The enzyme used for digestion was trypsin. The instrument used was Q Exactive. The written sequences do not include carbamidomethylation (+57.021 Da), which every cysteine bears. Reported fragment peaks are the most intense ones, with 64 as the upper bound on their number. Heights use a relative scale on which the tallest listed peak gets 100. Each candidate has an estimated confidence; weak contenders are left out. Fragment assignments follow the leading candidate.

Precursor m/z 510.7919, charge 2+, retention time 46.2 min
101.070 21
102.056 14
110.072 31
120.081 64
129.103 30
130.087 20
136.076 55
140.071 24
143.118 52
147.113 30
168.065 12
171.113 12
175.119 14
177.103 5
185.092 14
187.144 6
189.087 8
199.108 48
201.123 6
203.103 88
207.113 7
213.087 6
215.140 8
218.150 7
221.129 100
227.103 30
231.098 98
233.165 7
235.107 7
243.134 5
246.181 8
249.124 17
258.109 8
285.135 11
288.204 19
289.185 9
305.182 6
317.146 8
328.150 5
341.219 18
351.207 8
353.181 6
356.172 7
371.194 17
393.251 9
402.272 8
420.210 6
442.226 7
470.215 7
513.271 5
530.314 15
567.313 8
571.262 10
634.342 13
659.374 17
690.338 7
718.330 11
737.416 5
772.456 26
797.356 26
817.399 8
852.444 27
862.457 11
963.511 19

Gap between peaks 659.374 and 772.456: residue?
The distance between the peaks is 113.082, which fits the residue mass of leucine or isoleucine (L/I), 113.084.

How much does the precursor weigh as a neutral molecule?
1019.569 Da [(m/z − 1.00728) × 2].

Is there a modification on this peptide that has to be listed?
No modifications to list.

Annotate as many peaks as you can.
  147.113 y_1 +K
  218.150 y_2 +A
  289.185 y_3 +A
  402.272 y_4 +L
  659.374 y_6 +EQ
  772.456 y_7 +I
  249.124 b_2 +TF
  129.103 y_1-H2O
  130.087 y_1-NH3
  201.123 y_2-NH3
  221.129 a_2
  353.181 int. IEQ-H2O
  371.194 int. IEQ
  101.070 imm(Q)
  102.056 imm(E)
  120.081 imm(F)

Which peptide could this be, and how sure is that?
TFIEQLAAK, 99%

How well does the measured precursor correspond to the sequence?
The calculated m/z equals 510.7898; accordingly, the error equals +4.0 ppm.

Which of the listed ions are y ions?
y1, y2, y3, y4, y6 and y7.

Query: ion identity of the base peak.
That's a_2 at m/z 221.129, in other words the first 2 residues (TF), charge 1+, minus CO.